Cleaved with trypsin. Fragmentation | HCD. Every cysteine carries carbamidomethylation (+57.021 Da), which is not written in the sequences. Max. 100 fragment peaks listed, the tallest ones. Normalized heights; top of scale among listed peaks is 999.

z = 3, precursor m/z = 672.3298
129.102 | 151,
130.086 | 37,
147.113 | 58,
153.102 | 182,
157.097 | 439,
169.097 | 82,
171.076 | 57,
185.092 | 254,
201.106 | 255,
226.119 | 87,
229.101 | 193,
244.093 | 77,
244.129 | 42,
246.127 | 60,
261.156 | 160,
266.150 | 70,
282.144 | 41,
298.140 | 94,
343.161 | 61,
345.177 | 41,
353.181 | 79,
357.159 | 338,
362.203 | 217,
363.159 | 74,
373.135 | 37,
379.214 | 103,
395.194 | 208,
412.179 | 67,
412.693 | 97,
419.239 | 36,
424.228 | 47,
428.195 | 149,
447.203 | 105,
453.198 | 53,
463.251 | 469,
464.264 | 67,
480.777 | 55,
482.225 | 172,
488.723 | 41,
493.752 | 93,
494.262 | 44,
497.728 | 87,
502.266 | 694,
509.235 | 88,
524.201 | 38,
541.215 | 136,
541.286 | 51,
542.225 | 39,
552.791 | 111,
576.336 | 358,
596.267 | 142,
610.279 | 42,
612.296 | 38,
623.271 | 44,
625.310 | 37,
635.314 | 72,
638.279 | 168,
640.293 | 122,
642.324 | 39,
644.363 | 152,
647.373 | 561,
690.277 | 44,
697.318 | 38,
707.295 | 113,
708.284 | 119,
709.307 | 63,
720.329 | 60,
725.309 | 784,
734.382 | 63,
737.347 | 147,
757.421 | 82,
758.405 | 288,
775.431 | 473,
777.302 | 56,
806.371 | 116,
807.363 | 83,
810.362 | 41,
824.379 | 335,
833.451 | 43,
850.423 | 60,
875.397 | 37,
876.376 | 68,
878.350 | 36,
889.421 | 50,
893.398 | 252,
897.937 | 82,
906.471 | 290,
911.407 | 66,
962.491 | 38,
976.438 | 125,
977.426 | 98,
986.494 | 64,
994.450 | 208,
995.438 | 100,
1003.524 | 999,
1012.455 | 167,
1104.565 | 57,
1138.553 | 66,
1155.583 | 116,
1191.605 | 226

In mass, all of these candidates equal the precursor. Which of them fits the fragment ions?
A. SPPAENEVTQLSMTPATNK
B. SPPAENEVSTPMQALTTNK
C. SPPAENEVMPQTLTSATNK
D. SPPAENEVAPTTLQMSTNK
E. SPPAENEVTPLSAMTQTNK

The answer is B, SPPAENEVSTPMQALTTNK. Matched ions (b and y): 12 for A, 22 for B, 11 for C, 11 for D and 11 for E.

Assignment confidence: 0.98
Assignments:
y(1)-H2O: 129.102
y(1)-NH3: 130.086
y(1): 147.113
a(2): 157.097
internal PA: 169.097
b(2): 185.092
internal PM-CO: 201.106
internal PM: 229.101
internal EN: 244.093
y(2)-NH3: 244.129
y(2): 261.156
internal PPA: 266.150
b(3): 282.144
internal PAE: 298.140
internal NEV: 343.161
y(3)-NH3: 345.177
b(4): 353.181
internal PMQ: 357.159
y(3): 362.203
internal ENE: 373.135
y(7)-H2O++: 379.214
internal PPAE: 395.194
internal PAEN: 412.179
internal PMQA: 428.195
y(4): 463.251
b(5): 482.225
y(9)-NH3++: 493.752
y(9)++: 502.266
internal PPAEN: 509.235
y(10)++: 552.791
y(5): 576.336
b(6): 596.267
internal PPAENE: 638.279
internal PAENEV: 640.293
internal PMQALT: 642.324
y(6): 647.373
a(7): 697.318
b(7)-H2O: 707.295
b(7)-NH3: 708.284
b(7): 725.309
y(7)-H2O: 757.421
y(7)-NH3: 758.405
y(7): 775.431
b(8)-H2O: 806.371
b(8): 824.379
b(9)-H2O: 893.398
y(8): 906.471
b(9): 911.407
y(9)-NH3: 986.494
b(10)-H2O: 994.450
b(10)-NH3: 995.438
y(9): 1003.524
b(10): 1012.455
y(10): 1104.565
y(11): 1191.605